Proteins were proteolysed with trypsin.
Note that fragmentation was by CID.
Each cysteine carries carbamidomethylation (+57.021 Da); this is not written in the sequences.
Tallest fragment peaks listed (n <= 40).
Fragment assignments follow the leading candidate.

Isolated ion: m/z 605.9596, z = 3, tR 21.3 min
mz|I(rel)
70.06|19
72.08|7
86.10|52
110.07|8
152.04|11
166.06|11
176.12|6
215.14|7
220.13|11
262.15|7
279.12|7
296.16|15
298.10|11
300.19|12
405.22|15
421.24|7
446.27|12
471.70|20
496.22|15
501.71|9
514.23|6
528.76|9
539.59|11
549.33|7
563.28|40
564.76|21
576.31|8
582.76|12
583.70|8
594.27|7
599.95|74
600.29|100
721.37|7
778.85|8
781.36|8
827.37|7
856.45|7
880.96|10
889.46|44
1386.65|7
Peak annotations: -
Match: no reliable match
Measured neutral mass: 1814.857 Da